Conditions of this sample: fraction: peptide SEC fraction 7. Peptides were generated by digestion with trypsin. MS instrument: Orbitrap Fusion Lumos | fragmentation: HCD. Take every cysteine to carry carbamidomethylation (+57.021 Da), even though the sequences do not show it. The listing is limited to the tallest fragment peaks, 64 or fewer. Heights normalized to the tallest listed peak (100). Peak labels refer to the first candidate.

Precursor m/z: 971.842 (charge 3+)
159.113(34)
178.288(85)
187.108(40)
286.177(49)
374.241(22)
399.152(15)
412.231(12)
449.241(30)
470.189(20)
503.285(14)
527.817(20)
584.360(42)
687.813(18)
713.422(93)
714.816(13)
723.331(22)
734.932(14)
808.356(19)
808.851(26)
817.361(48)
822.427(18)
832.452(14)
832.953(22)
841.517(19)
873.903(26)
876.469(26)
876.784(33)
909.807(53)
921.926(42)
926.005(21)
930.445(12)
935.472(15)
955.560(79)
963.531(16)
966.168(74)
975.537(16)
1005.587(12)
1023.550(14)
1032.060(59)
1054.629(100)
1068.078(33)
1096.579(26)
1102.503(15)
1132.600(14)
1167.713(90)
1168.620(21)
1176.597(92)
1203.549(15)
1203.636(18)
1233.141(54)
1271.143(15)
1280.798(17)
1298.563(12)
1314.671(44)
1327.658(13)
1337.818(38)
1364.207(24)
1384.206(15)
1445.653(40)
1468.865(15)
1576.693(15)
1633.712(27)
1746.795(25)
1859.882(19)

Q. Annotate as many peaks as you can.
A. 1054.629 y9; 713.422 y6; 1176.597 y21^2+; 1167.713 y10; 955.560 y8; 966.168 parent-NH3^3+; 1032.060 y19^2+; 1233.141 y22^2+; 909.807 y24^3+; 286.177 b3; 817.361 b15^2+; 1314.671 y23^2+; 921.926 b17-NH3^2+; 584.360 y10^2+; 1445.653 b13; 187.108 b2; 1337.818 y12; 159.113 a2; 876.784 y23^3+; 449.241 b4; 1633.712 b15; 808.851 b15-NH3^2+; 873.903 b16^2+; 1096.579 y20^2+; 1746.795 b16; 1364.207 y24^2+; 723.331 b13^2+; 374.241 y3; 527.817 y9^2+; 841.517 y7; 808.356 b15-H2O^2+; 1859.882 b17; 687.813 b12^2+; 1280.798 y11; 963.531 y18^2+; 1384.206 b25^2+; 1203.549 b10; 1576.693 b14; 1468.865 y13; 1102.503 b9; 503.285 y4; 734.932 y13^2+; 1023.550 y19-NH3^2+; 1327.658 b24^2+; 714.816 b13-NH3^2+; 930.445 b17^2+

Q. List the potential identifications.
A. SVVYICEHNTNGAMGIIVNKPLENLK
Probability correct: 0.99